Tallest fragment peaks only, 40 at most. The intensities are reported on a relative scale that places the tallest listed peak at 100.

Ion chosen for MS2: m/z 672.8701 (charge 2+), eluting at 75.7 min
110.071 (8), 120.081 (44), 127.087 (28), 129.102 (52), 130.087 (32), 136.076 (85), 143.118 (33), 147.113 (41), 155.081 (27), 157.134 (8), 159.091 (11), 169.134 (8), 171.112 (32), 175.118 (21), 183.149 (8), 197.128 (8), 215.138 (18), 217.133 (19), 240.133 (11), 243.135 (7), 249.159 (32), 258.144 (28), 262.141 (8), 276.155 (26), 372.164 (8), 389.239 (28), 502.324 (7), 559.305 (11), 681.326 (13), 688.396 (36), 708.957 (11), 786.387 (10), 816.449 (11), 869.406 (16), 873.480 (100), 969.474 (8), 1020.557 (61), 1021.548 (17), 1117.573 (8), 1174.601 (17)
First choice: VAGPFGQWLIEK
How sure: 0.99
Mods: none | Chemical formula: C65H97N15O16 | Calculated monoisotopic mass: 1343.7238 Da | Precursor error: +1.4 ppm | Intensity explained: 67% | From protein: 1-acylglycerol-3-phosphate O-acyltransferase ABHD5 (552611, A0A7M7TFX6) | Residues whose order the peaks leave open: V1-A2
Fragment matches: 120.081 = imm F | 127.087 = int GP-CO | 129.102 = y1-H2O | 130.087 = y1-NH3 | 143.118 = a2 | 147.113 = y1 | 155.081 = int GP | 159.091 = imm W | 171.112 = b2 | 215.138 = int IE-CO | 243.135 = int IE | 258.144 = y2-H2O | 276.155 = y2 | 372.164 = int GQW | 389.239 = y3 | 502.324 = y4 | 559.305 = y9²⁺ | 688.396 = y5 | 816.449 = y6 | 873.480 = y7 | 1020.557 = y8

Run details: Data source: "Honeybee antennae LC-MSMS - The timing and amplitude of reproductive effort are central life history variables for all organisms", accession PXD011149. Organism(s): Apis mellifera. Digested with trypsin. Instrument of acquisition: Q Exactive.